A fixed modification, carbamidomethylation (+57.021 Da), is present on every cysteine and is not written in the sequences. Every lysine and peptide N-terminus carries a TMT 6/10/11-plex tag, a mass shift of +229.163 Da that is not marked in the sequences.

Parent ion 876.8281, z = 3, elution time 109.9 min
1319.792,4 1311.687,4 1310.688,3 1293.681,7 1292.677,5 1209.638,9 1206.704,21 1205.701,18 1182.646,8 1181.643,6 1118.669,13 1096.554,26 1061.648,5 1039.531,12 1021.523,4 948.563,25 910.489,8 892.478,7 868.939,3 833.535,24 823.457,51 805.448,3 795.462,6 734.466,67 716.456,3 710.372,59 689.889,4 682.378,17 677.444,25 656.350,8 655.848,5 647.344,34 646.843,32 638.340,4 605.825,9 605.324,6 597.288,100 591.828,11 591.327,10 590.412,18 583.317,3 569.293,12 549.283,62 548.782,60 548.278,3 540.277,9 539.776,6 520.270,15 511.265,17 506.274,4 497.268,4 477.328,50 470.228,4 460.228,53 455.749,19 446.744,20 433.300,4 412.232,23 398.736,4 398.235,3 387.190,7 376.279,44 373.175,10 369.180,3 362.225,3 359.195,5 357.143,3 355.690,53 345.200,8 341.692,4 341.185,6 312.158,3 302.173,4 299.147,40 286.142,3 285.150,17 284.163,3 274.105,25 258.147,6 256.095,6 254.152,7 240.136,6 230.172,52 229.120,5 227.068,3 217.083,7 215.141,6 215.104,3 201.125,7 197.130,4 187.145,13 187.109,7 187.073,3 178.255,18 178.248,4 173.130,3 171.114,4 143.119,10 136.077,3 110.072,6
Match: DDHLLSEGITISGIDVGSLTK
Est. probability: 0.99
Modified residues: only the fixed ones
Calculated monoisotopic mass: 2627.4424 Da
Backbone bonds with an ion: 20 of 20
Source protein: VanW family protein (Dhaf_4437, B8FVP0)
Measured neutral mass: 2627.462 Da
Fragment ions:
597.288: b3
734.466: y5
549.283: b8^2 M+1
548.782: b8^2
710.372: b4
460.228: b2
355.690: b4^2
230.172: whole tag
823.457: b5
477.328: y2
376.279: y1
299.147: b3^2
647.344: b10-H2O^2 M+1
646.843: b10-H2O^2
1096.554: b8
677.444: y4
948.563: y7
274.105: internal SEG
833.535: y6
412.232: b5^2
1206.704: y10 M+1
446.744: b6-H2O^2
455.749: b6^2
1205.701: y10
590.412: y3
511.265: b7-H2O^2
682.378: a4
520.270: b7^2
1118.669: y9
187.145: internal IT-CO
1039.531: b7
569.293: a3
143.119: internal GI-CO
373.175: internal SGID
1209.638: b9
605.825: b9^2 M+1
910.489: b6
345.200: b1
1182.646: a9 M+1
387.190: internal LSEG
892.478: b6-H2O
201.125: internal LS
187.109: internal DV-CO
217.083: internal SE
1293.681: b10-H2O M+1
110.072: imm. H
215.141: internal IT
1181.643: a9
258.147: internal ISG
605.324: b9^2
539.776: b8-H2O^2
240.136: internal ISG-H2O
256.095: internal SEG-H2O
795.462: a5
1292.677: b10-H2O
229.120: internal ID
655.848: b10^2
359.195: internal TISG
1061.648: y8
1311.687: b10 M+1
171.114: internal GI
1021.523: b7-H2O
302.173: internal TIS
197.130: internal IT-H2O
187.073: internal EG
716.456: y5-H2O
286.142: internal GID
805.448: b5-H2O
284.163: internal TIS-H2O
215.104: internal DV
1310.688: b10
173.130: internal LS-CO

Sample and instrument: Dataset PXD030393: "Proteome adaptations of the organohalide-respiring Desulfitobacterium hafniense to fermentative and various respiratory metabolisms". Sampled organism(s): Desulfitobacterium hafniense DCB-2. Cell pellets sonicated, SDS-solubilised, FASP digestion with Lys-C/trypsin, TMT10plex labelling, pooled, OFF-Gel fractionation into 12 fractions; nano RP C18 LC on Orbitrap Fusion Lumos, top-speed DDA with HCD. The sample: strain: DCB-2; material: cells; extract: OFF-Gel peptide fraction; fraction: 01. For digestion, trypsin was used. Run on Orbitrap Fusion Lumos, fragmented with HCD.